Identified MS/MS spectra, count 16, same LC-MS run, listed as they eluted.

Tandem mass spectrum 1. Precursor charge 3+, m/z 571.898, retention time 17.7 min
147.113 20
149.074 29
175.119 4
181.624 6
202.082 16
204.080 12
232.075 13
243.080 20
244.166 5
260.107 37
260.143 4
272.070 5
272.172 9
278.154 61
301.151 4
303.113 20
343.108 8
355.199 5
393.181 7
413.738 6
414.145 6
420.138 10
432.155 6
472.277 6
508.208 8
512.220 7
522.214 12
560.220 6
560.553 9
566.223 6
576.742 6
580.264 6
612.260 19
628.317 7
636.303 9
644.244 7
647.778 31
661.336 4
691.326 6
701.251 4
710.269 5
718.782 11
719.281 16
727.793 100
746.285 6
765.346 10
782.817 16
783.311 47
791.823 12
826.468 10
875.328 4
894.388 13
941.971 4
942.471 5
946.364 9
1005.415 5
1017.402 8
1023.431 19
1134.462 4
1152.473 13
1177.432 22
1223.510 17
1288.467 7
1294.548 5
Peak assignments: 147.113 (y1+ +K), 278.154 (y2+ +M), 393.181 (y3+ +D), 508.208 (y4+ +D), 636.303 (y5+ +K), 765.346 (y6+ +E), 894.388 (y7+ +E), 1023.431 (y8+ +E), 512.220 (y8++), 1152.473 (y9+ +E), 576.742 (y9++), 1223.510 (y10+ +A), 612.260 (y10++), 1294.548 (y11+ +A), 647.778 (y11++), 727.793 (y12++ +C[+57.0215]), 791.823 (y13++ +Q), 260.107 (b2+ +MQ), 420.138 (b3+ +C[+57.0215]), 260.143 (y2-H2O+), 1005.415 (y8-H2O+), 1134.462 (y9-H2O+), 719.281 (y12-NH3++), 782.817 (y13-H2O++), 783.311 (y13-NH3++), 243.080 (b2-NH3+), 566.223 (precursor-NH3+++), 204.080 (int(C[+57.0215]A-CO)), 232.075 (int(C[+57.0215]A)), 303.113 (int(C[+57.0215]AA)), 432.155 (int(C[+57.0215]AAE))
Match: MQC[+57.0215]AAEEEEKDDMK
Est. probability: 0.99

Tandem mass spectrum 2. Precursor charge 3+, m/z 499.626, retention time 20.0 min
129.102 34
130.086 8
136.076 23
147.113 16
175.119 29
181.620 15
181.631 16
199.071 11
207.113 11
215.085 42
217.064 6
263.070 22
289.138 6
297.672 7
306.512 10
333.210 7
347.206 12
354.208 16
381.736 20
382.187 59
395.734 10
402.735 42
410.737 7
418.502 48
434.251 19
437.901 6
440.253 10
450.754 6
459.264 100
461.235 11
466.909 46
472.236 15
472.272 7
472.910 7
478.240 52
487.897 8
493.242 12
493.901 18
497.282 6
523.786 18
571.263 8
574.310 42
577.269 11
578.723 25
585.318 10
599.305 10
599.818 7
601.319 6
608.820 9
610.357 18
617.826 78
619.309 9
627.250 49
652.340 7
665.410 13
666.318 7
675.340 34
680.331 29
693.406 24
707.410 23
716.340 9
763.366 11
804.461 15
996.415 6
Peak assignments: 147.113 (y1+ +K), 610.357 (y6+), 707.410 (y7+ +P), 354.208 (y7++), 804.461 (y8+ +P), 402.735 (y8++), 497.282 (b4+), 297.672 (b5++ +P), 693.406 (b6+ +V), 347.206 (b6++), 395.734 (b7++ +P), 129.102 (y1-H2O+), 130.086 (y1-NH3+), 665.410 (a6+)
Match: RPDKPVPPPPPTAK
Est. probability: 0.90

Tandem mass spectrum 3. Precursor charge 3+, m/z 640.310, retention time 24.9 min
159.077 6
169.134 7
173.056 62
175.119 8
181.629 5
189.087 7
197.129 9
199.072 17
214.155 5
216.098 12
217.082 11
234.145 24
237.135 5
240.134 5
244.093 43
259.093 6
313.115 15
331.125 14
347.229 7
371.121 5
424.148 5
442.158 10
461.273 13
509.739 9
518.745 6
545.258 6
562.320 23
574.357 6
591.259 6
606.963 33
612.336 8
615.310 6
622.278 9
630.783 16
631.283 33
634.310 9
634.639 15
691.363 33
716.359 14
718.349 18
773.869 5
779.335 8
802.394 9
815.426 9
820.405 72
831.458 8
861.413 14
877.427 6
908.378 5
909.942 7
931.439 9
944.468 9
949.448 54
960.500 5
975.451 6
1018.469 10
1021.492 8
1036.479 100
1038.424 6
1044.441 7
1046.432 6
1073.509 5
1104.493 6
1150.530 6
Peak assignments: 175.119 (y1+ +R), 718.349 (y6+), 975.451 (y8+ +EQ), 1104.493 (y9+ +E), 615.310 (b5+), 716.359 (b6+ +T), 815.426 (b7+ +V), 944.468 (b8+ +E), 1073.509 (b9+ +E), 634.310 (precursor-H2O+++), 634.639 (precursor-NH3+++)
Match: RTIEDTVEEQNEDKGR
Est. probability: 0.90
Probable co-eluting peptide: DGASEEETNLSK, 2+, precursor 640.29. Ions: 173.056 (b2+), 234.145 (y2+), 244.093 (b3+), 331.125 (b4+), 347.229 (y3+), 461.273 (y4+), 562.320 (y5+), 691.363 (y6+), 820.405 (y7+), 949.448 (y8+), 1036.479 (y9+), 1046.432 (b10+)

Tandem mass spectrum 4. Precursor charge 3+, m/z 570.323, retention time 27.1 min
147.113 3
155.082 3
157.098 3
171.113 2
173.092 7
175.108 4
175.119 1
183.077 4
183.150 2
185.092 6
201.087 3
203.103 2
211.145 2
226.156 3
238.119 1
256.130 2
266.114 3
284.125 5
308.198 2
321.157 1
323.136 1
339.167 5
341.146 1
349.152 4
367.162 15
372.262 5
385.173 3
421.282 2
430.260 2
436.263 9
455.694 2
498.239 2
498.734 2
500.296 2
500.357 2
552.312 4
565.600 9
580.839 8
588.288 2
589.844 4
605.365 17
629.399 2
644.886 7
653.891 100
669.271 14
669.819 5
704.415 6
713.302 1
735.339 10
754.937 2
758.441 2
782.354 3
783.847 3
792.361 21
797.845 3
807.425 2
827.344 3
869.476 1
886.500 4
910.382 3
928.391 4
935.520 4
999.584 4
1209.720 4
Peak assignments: 147.113 (y1+ +K), 372.262 (y3+ +PK), 500.357 (y4+ +K), 629.399 (y5+ +E), 758.441 (y6+ +E), 886.500 (y7+ +Q), 999.584 (y8+ +I), 500.296 (y8++), 1209.720 (y10+ +PI), 605.365 (y10++), 653.891 (y11++ +P), 704.415 (y12++ +T), 754.937 (y13++ +T), 201.087 (b2+ +EA), 869.476 (y7-NH3+), 644.886 (y11-H2O++), 183.077 (b2-H2O+), 284.125 (b3-H2O+), 385.173 (b4-H2O+), 173.092 (a2+), 175.108 (int(TT-CO)), 183.150 (int(PI-CO)), 185.092 (int(TT-H2O)), 203.103 (int(TT)), 211.145 (int(PI)), 226.156 (int(KP)), 308.198 (int(PPI)), 421.282 (int(PPII))
Match: EATTPPIIQEEKPKK
Est. probability: 0.99

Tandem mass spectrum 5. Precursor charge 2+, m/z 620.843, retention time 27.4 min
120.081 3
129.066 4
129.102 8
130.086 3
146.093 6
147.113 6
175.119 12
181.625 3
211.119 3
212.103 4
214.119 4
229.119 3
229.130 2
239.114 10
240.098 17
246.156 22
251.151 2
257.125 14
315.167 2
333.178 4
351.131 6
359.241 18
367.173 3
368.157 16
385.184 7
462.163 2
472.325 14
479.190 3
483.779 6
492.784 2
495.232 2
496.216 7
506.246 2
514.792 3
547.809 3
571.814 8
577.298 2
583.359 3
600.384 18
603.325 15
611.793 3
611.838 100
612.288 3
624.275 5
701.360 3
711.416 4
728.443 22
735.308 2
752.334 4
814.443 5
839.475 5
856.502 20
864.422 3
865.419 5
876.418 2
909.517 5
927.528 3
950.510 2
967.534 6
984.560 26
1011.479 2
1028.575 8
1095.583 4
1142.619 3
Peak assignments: 175.119 (y1+ +R), 246.156 (y2+ +A), 359.241 (y3+ +L), 472.325 (y4+ +L), 600.384 (y5+ +Q), 728.443 (y6+ +Q), 856.502 (y7+ +Q), 984.560 (y8+ +Q), 492.784 (y8++), 257.125 (b2+ +QQ), 385.184 (b3+ +Q), 583.359 (y5-NH3+), 711.416 (y6-NH3+), 839.475 (y7-NH3+), 967.534 (y8-NH3+), 1095.583 (y9-NH3+), 239.114 (b2-H2O+), 240.098 (b2-NH3+), 367.173 (b3-H2O+), 368.157 (b3-NH3+), 495.232 (b4-H2O+), 496.216 (b4-NH3+), 624.275 (b5-NH3+), 752.334 (b6-NH3+), 865.419 (b7-NH3+), 229.130 (a2+), 611.838 (precursor-H2O++)
Match: QQQQQQLLAR
Est. probability: 0.99
Probable co-eluting peptide: VNTLIRPDGEK, 2+, precursor 621.35. Ions: 147.113 (y1+), 214.119 (b2+), 315.167 (b3+), 333.178 (y3+), 701.360 (y6+), 814.443 (y7+), 909.517 (b8+), 927.528 (y8+), 1028.575 (y9+), 1142.619 (y10+)

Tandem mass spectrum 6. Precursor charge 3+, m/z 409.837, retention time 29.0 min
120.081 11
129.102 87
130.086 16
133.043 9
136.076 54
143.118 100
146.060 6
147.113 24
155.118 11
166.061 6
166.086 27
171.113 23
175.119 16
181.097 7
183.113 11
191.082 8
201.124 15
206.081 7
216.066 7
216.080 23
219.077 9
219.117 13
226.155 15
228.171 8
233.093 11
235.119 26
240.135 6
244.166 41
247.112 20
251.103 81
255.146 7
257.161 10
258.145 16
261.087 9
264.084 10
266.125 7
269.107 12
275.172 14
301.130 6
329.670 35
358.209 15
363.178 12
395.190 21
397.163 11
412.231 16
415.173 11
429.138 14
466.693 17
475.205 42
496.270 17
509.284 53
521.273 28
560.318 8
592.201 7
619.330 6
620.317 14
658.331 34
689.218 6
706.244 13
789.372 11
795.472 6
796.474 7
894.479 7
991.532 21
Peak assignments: 147.113 (y1+ +K), 244.166 (y2+ +P), 358.209 (y3+ +N), 521.273 (y4+ +Y), 658.331 (y5+ +H), 329.670 (y5++), 789.372 (y6+ +M), 395.190 (y6++), 475.205 (y7++ +C[+57.0215]), 129.102 (y1-H2O+), 130.086 (y1-NH3+), 226.155 (y2-H2O+), 466.693 (y7-NH3++), 261.087 (b2-H2O+), 689.218 (b5-H2O+), 251.103 (a2+), 415.173 (int(HYN)), 429.138 (int(C[+57.0215]MH)), 592.201 (int(YC[+57.0215]MH)), 133.043 (imm C(cam)), 136.076 (imm Y)
Match: DYC[+57.0215]MHYNPK
Est. probability: 0.99
Probable co-eluting peptide: GLVM[+15.9949]VKPGSIQPHQK, 4+, precursor 409.48. Ions: 171.113 (b2+), 275.172 (y2+), 412.231 (y3+), 509.284 (y4+), 894.479 (y8+), 991.532 (y9+)

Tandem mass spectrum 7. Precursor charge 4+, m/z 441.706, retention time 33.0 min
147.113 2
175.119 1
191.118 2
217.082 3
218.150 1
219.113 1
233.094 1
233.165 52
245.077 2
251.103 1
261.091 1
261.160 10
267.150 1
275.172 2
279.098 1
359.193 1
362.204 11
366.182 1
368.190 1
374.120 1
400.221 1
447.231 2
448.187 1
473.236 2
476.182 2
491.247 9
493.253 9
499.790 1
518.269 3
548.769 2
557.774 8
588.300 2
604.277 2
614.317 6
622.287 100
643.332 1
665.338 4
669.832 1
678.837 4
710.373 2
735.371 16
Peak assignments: 175.119 (y1+ +R), 643.332 (y5+), 400.221 (y6++ +R), 267.150 (y6+++), 493.253 (y8++ +GE), 557.774 (y9++ +E), 614.317 (y10++ +L), 678.837 (y11++ +E), 279.098 (b2+ +YD), 548.769 (y9-H2O++), 669.832 (y11-H2O++), 261.091 (b2-H2O+), 251.103 (a2+)
Match: YDEELEGERPHSFR
Est. probability: 0.90
Probable co-eluting peptide: FIMESGAK, 2+, precursor 441.72. Ions: 147.113 (y1+), 218.150 (y2+), 261.160 (b2+), 275.172 (y3+), 362.204 (y4+), 491.247 (y5+), 622.287 (y6+), 735.371 (y7+)

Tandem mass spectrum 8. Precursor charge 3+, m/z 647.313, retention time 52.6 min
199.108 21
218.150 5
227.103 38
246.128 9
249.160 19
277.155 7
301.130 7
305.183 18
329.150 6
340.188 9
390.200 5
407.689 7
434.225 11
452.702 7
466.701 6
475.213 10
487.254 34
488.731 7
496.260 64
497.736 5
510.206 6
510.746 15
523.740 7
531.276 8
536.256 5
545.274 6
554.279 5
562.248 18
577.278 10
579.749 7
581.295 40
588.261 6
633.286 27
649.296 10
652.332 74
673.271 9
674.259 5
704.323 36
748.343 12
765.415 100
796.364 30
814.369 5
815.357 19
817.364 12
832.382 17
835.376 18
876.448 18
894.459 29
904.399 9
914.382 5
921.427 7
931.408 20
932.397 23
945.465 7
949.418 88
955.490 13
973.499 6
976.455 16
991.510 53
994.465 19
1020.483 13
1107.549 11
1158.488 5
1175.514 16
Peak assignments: 218.150 (y2+ +AK), 305.183 (y3+ +S), 434.225 (y4+ +E), 581.295 (y5+ +F), 652.332 (y6+ +A), 765.415 (y7+ +L), 894.459 (y8+ +E), 991.510 (y9+ +P), 496.260 (y9++), 277.155 (b2+ +YL), 577.278 (b4+ +YH), 748.343 (b6+ +GN), 835.376 (b7+ +S), 949.418 (b8+ +N), 475.213 (b8++), 523.740 (b9++ +P), 1175.514 (b10+ +E), 588.261 (b10++), 876.448 (y8-H2O+), 973.499 (y9-H2O+), 487.254 (y9-H2O++), 817.364 (b7-H2O+), 931.408 (b8-H2O+), 932.397 (b8-NH3+), 466.701 (b8-NH3++), 1158.488 (b10-NH3+), 579.749 (b10-NH3++), 249.160 (a2+), 921.427 (a8+), 199.108 (int(PE-CO)), 227.103 (int(PE)), 301.130 (int(YH)), 340.188 (int(PEL))
Match: YLYHGNSNPELAFESAK
Est. probability: 0.99

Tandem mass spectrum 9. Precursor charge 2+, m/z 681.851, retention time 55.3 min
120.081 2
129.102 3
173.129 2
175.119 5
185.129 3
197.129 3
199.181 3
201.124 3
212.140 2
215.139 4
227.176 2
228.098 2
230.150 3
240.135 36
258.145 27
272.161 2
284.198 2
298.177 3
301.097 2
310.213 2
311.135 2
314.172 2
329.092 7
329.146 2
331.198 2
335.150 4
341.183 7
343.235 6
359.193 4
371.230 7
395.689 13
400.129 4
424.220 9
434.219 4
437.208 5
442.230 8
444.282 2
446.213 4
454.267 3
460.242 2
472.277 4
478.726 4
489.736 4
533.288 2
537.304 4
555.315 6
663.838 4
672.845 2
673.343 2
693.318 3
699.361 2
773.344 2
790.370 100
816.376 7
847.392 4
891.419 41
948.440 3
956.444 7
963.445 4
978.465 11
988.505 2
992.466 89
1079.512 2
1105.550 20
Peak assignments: 175.119 (y1+ +R), 335.150 (y2+ +C[+57.0215]), 434.219 (y3+ +V), 533.288 (y4+ +V), 693.318 (y5+ +C[+57.0215]), 790.370 (y6+ +P), 395.689 (y6++), 891.419 (y7+ +T), 446.213 (y7++), 992.466 (y8+ +T), 1105.550 (y9+ +I), 258.145 (b3+ +GSI), 371.230 (b4+ +I), 472.277 (b5+ +T), 773.344 (y6-NH3+), 437.208 (y7-H2O++), 240.135 (b3-H2O+), 454.267 (b5-H2O+), 555.315 (b6-H2O+), 230.150 (a3+), 343.235 (a4+), 444.282 (a5+), 672.845 (precursor-H2O++), 173.129 (int(SI-CO)), 197.129 (int(IT-H2O)), 199.181 (int(II-CO)), 201.124 (int(SI)), 215.139 (int(IT)), 227.176 (int(II)), 673.343 (precursor-H2O++ isotope)
Match: GSIITTPC[+57.0215]VVC[+57.0215]R
Est. probability: 0.99

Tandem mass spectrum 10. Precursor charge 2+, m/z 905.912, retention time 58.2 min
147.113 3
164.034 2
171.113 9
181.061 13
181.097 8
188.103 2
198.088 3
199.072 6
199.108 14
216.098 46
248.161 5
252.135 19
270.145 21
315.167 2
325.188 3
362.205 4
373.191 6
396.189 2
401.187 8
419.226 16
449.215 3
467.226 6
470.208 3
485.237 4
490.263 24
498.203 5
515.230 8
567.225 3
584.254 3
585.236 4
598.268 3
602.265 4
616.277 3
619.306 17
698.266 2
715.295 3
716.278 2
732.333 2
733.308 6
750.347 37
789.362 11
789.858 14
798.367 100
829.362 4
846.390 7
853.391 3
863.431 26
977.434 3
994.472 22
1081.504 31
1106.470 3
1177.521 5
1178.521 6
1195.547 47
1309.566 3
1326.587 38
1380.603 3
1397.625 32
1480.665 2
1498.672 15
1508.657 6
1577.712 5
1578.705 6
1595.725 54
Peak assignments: 147.113 (y1+ +K), 248.161 (y2+ +T), 362.205 (y3+ +N), 419.226 (y4+ +G), 490.263 (y5+ +A), 619.306 (y6+ +E), 750.347 (y7+ +M), 863.431 (y8+ +I), 994.472 (y9+ +M), 1081.504 (y10+ +S), 1195.547 (y11+ +N), 1326.587 (y12+ +M), 1397.625 (y13+ +A), 1498.672 (y14+ +T), 1595.725 (y15+ +P), 798.367 (y15++), 216.098 (b2+ +SQ), 485.237 (b5+ +PTA), 616.277 (b6+ +M), 732.333 (y7-H2O+), 1178.521 (y11-NH3+), 1309.566 (y12-NH3+), 1380.603 (y13-NH3+), 1480.665 (y14-H2O+), 1577.712 (y15-H2O+), 1578.705 (y15-NH3+), 789.362 (y15-H2O++), 789.858 (y15-NH3++), 853.391 (y16-H2O++), 198.088 (b2-H2O+), 199.072 (b2-NH3+), 396.189 (b4-H2O+), 467.226 (b5-H2O+), 188.103 (a2+), 171.113 (int(PT-CO)), 181.097 (int(PT-H2O)), 199.108 (int(PT)), 252.135 (int(PTA-H2O)), 270.145 (int(PTA)), 401.187 (int(PTAM)), 515.230 (int(PTAMN)), 602.265 (int(PTAMNS))
Match: SQPTAMNSMIMEAGNTK
Est. probability: 0.99

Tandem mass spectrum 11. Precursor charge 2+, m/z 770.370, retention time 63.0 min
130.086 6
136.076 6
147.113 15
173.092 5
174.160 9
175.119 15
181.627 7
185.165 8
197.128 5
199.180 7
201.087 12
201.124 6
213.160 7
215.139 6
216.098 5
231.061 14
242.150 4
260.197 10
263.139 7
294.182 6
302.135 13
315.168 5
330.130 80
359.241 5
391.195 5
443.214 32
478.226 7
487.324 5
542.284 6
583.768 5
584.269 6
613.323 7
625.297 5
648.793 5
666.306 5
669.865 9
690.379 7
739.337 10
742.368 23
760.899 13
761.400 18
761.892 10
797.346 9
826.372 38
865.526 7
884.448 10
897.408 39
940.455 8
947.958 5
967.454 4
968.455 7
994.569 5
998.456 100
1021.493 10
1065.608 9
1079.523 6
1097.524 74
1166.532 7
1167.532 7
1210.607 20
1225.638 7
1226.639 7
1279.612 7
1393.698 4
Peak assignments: 175.119 (y1+ +R), 391.195 (y3+ +SE), 478.226 (y4+ +S), 625.297 (y5+ +F), 739.337 (y6+ +N), 826.372 (y7+ +S), 897.408 (y8+ +A), 998.456 (y9+ +T), 1097.524 (y10+ +V), 1210.607 (y11+ +I), 231.061 (b2+ +DD), 330.130 (b3+ +V), 443.214 (b4+ +I), 542.284 (b5+ +V), 1079.523 (y10-H2O+), 302.135 (a3+), 173.092 (int(TA)), 185.165 (int(VI-CO)), 201.124 (int(VT)), 213.160 (int(VI))
Match: DDVIVTASNFSSER
Est. probability: 0.99

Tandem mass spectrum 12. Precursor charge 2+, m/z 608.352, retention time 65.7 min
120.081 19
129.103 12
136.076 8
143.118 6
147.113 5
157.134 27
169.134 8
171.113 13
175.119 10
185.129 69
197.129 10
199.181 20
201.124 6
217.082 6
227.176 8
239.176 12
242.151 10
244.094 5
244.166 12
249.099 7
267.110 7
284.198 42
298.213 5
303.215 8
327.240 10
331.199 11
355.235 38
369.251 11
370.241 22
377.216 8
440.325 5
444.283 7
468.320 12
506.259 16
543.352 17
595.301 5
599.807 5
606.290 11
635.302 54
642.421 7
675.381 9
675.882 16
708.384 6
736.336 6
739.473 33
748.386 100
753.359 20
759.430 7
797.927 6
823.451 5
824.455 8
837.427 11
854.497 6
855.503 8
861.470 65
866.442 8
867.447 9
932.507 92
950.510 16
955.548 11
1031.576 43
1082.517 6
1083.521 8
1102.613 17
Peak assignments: 175.119 (y1+ +R), 377.216 (y3+ +TT), 506.259 (y4+ +E), 635.302 (y5+ +E), 748.386 (y6+ +L), 861.470 (y7+ +I), 932.507 (y8+ +A), 1031.576 (y9+ +V), 1102.613 (y10+ +A), 185.129 (b2+ +IA), 284.198 (b3+ +V), 355.235 (b4+ +A), 468.320 (b5+ +I), 157.134 (a2+), 327.240 (a4+), 440.325 (a5+), 143.118 (int(AV-CO)), 171.113 (int(AV)), 199.181 (int(IL-CO)), 227.176 (int(IL)), 242.151 (int(AVA)), 298.213 (int(AIL))
Match: IAVAILEETTR
Est. probability: 0.99
Probable co-eluting peptide: KYEQGFITDPVVLSPK, 3+, precursor 607.67. Ions: 147.113 (y1+), 244.166 (y2+), 331.199 (y3+), 444.283 (y4+), 543.352 (y5+), 606.290 (b5+), 642.421 (y6+), 739.473 (y7+), 753.359 (b6+), 854.497 (y8+), 866.442 (b7+), 955.548 (y9+), 1082.517 (b9+)

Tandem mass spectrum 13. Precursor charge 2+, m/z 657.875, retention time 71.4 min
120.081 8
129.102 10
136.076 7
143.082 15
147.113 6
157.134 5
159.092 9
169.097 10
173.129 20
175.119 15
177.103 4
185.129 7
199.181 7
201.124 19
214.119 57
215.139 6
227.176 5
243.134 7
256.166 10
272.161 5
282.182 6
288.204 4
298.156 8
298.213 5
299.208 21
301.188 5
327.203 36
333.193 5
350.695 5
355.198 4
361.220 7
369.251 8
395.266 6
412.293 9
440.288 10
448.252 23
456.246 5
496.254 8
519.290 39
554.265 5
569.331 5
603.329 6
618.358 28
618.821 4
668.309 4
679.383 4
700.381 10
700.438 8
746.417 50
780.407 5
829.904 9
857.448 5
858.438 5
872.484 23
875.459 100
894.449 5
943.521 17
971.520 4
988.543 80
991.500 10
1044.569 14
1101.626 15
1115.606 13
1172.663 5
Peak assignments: 175.119 (y1+ +R), 361.220 (y3+ +SV), 448.252 (y4+ +S), 519.290 (y5+ +A), 618.358 (y6+ +V), 746.417 (y7+ +Q), 875.459 (y8+ +E), 988.543 (y9+ +L), 1101.626 (y10+ +L), 1172.663 (y11+ +A), 143.082 (b2+ +AA), 214.119 (b3+ +A), 327.203 (b4+ +L), 440.288 (b5+ +L), 569.331 (b6+ +E), 857.448 (y8-H2O+), 858.438 (y8-NH3+), 971.520 (y9-NH3+), 679.383 (b7-H2O+), 299.208 (a4+), 412.293 (a5+), 157.134 (int(AL-CO)), 185.129 (int(AL)), 199.181 (int(LL-CO)), 215.139 (int(LE-CO)), 227.176 (int(LL)), 243.134 (int(LE)), 256.166 (int(AAL)), 298.213 (int(ALL)), 369.251 (int(AALL))
Match: AAALLEQVASSVR
Est. probability: 0.99

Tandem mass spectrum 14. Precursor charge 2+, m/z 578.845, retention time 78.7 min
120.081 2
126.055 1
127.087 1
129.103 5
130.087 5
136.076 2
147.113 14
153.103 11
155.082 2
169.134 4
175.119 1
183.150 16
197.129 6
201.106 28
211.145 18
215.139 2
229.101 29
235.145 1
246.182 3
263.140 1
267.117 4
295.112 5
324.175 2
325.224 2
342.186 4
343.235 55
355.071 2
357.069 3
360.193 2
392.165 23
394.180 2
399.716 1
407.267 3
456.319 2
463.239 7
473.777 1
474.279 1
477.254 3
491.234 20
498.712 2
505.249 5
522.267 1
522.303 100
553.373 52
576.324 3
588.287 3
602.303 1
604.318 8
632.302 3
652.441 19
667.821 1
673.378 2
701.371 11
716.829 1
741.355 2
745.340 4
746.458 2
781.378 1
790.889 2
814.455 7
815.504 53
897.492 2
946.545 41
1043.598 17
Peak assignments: 147.113 (y1+ +K), 246.182 (y2+ +V), 343.235 (y3+ +P), 456.319 (y4+ +I), 553.373 (y5+ +P), 652.441 (y6+ +V), 815.504 (y7+ +Y), 946.545 (y8+ +M), 473.777 (y8++), 1043.598 (y9+ +P), 522.303 (y9++), 211.145 (b2+ +IP), 342.186 (b3+ +M), 505.249 (b4+ +Y), 604.318 (b5+ +V), 701.371 (b6+ +P), 814.455 (b7+ +I), 129.103 (y1-H2O+), 130.087 (y1-NH3+), 325.224 (y3-H2O+), 324.175 (b3-H2O+), 183.150 (a2+), 477.254 (a4+), 576.324 (a5+), 673.378 (a6+), 169.134 (int(VP-CO)), 197.129 (int(VP)), 201.106 (int(PM-CO)), 229.101 (int(PM)), 235.145 (int(YV-CO)), 263.140 (int(YV)), 267.117 (int(MY-CO)), 295.112 (int(MY)), 360.193 (int(YVP)), 392.165 (int(PMY)), 394.180 (int(MYV)), 407.267 (int(VPIP)), 491.234 (int(PMYV)), 588.287 (int(PMYVP)), 136.076 (imm Y), 474.279 (y8++ isotope)
Match: IPMYVPIPVK
Est. probability: 0.99

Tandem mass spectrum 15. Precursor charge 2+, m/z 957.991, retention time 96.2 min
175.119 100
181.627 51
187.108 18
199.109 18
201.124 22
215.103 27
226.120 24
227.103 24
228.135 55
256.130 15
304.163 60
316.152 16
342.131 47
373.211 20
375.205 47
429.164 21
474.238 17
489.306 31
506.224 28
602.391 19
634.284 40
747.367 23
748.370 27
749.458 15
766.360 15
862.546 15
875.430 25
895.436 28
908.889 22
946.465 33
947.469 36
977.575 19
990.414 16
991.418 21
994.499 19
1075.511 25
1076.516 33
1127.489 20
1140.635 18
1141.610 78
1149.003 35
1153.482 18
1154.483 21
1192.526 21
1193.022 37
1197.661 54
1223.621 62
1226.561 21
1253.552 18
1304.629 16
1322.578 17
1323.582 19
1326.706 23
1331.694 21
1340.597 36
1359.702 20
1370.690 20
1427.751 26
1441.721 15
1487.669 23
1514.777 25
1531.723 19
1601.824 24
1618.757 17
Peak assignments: 489.306 (y4+), 602.391 (y5+ +I), 749.458 (y6+ +F), 862.546 (y7+ +L), 977.575 (y8+ +D), 1140.635 (y9+ +Y), 1197.661 (y10+ +G), 1326.706 (y11+ +E), 1427.751 (y12+ +T), 1514.777 (y13+ +S), 1601.824 (y14+ +S), 215.103 (b2+ +VD), 187.108 (a2+)
Match: VDVSSTEGYDLFITQLK
Est. probability: 0.99

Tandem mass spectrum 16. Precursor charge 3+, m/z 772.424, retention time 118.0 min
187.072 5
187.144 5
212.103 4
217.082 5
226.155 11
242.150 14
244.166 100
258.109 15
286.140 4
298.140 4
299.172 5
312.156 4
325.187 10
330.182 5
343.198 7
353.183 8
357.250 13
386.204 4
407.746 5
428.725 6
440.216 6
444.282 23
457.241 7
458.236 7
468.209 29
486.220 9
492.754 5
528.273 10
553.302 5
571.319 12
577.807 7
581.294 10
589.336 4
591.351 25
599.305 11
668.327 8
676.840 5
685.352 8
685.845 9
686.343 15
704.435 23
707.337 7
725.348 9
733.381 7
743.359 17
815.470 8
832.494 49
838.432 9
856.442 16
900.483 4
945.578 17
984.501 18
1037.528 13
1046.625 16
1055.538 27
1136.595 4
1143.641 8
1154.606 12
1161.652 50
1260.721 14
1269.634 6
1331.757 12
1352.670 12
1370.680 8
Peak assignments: 244.166 (y2+ +PK), 357.250 (y3+ +I), 444.282 (y4+ +S), 591.351 (y5+ +F), 704.435 (y6+ +L), 832.494 (y7+ +Q), 945.578 (y8+ +I), 1046.625 (y9+ +T), 1161.652 (y10+ +D), 1260.721 (y11+ +V), 1331.757 (y12+ +A), 815.470 (y15++ +GLQ), 187.072 (b2+ +EG), 258.109 (b3+ +A), 486.220 (b5+ +LD), 599.305 (b6+ +L), 686.343 (b7+ +S), 743.359 (b8+ +G), 856.442 (b9+ +L), 984.501 (b10+ +Q), 1055.538 (b11+ +A), 1154.606 (b12+ +V), 1269.634 (b13+ +D), 1370.680 (b14+ +T), 226.155 (y2-H2O+), 407.746 (y7-H2O++), 1143.641 (y10-H2O+), 353.183 (b4-H2O+), 468.209 (b5-H2O+), 581.294 (b6-H2O+), 668.327 (b7-H2O+), 725.348 (b8-H2O+), 838.432 (b9-H2O+), 1037.528 (b11-H2O+), 1136.595 (b12-H2O+), 1352.670 (b14-H2O+), 217.082 (int(DT)), 242.150 (int(LQ)), 286.140 (int(AVD)), 299.172 (int(GLQ)), 325.187 (int(TIQ-H2O)), 343.198 (int(TIQ)), 386.204 (int(SGLQ))
Match: EGALDLSGLQAVDTIQLFSIPK
Est. probability: 0.99

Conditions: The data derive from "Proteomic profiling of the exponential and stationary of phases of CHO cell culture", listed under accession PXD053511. Sample organism: Cricetulus griseus. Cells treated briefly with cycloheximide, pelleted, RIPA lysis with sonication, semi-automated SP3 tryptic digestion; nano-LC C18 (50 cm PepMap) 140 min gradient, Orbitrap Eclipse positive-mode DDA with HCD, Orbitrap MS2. The sample: strain: CHO-K1GS (non-antibody producing); material: cell pellet; medium: CD FortiCHO with 4 mM L-glutamine; treatment: cycloheximide before harvest; dose: 100 µg/ml for 5 min; time: 96 h (exponential phase). Digestion enzyme: trypsin. These are HCD spectra acquired on Orbitrap Eclipse.